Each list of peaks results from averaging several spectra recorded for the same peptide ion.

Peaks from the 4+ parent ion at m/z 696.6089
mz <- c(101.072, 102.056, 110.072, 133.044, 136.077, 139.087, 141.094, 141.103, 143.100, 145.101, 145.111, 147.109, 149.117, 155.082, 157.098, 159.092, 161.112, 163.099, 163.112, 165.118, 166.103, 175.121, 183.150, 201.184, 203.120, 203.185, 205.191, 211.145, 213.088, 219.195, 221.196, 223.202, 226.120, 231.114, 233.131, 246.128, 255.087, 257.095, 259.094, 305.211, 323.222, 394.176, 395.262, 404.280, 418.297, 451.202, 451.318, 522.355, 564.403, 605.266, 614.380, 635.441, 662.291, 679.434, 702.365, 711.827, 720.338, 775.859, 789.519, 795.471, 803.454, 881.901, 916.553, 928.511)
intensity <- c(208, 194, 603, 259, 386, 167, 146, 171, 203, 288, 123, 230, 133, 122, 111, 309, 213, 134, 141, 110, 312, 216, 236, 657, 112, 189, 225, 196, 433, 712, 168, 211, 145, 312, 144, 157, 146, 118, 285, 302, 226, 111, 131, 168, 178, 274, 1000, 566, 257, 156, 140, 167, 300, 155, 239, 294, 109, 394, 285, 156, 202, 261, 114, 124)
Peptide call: [+304.2054]-MFAC[+57.0215]EHENVQPDILC[+57.0215]LAK[+304.2054] (secure)
Modified residues: an iTRAQ 8-plex tag on the N-terminus, carbamidomethylation on C4, carbamidomethylation on C15 and an iTRAQ 8-plex tag on K18 | Formula: C107[13C]14H195N31[15N]2O35S3 | From protein: Putrescine aminotransferase (patA, P42588) | Protein positions: 283-300 | Taxon: Escherichia coli | Order not shown by the fragments: M1-E7, P11-D12
Annotation: y1 (451.318), y2 (522.355), y3 (635.441), y4 (795.471), b7(2+) (605.266), b8(2+) (662.291), b9(2+) (711.827), b10(2+) (775.859), b12(2+) (881.901), imm(Q) (101.072), imm(E) (102.056), imm(H) (110.072), imm(C(cam)) (133.044), cleaved tag (305.211)

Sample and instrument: The sample is from Escherichia coli. The peptide ions were fragmented by HCD.